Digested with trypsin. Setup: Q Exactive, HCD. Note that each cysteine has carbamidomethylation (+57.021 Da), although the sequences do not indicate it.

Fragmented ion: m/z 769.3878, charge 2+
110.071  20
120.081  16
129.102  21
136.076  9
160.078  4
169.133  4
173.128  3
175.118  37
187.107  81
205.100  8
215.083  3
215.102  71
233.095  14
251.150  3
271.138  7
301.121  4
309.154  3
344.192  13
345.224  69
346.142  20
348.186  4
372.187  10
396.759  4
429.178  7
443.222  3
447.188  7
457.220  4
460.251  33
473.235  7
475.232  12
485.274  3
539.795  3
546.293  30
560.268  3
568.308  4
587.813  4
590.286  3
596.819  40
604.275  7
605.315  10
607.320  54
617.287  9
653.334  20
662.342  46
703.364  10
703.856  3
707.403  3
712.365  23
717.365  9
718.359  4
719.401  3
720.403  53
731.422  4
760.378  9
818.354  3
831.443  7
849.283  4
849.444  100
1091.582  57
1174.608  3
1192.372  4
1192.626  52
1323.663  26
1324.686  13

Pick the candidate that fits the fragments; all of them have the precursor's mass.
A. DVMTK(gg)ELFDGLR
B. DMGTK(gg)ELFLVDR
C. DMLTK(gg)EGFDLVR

Choose A, DVMTK(gg)ELFDGLR. The b and y ions that match come to 15 for A, 1 for B and 1 for C.

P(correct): 0.99
Marked peaks:
F immonium	120.081
y1+	175.118
a2+	187.107
int(MT-CO)	205.100
int(MT-H2O)	215.083
b2+	215.102
int(MT)	233.095
int(TK(gg))	344.192
y3+	345.224
b3+	346.142
int(K(gg)E)	372.187
b4-H2O+	429.178
y4-NH3+	443.222
b4+	447.188
b7-H2O++	457.220
y4+	460.251
int(TK(gg)E)	473.235
int(MTK(gg))	475.232
int(K(gg)EL)	485.274
y8++	546.293
y9-H2O++	587.813
y5-NH3+	590.286
y9++	596.819
int(MTK(gg)E)	604.275
y5+	607.320
y10-H2O++	653.334
y10++	662.342
y6+	720.403
precursor-H2O++	760.378
y7-H2O+	831.443
y7+	849.444
y8+	1091.582
y9-H2O+	1174.608
y9+	1192.626
y10+	1323.663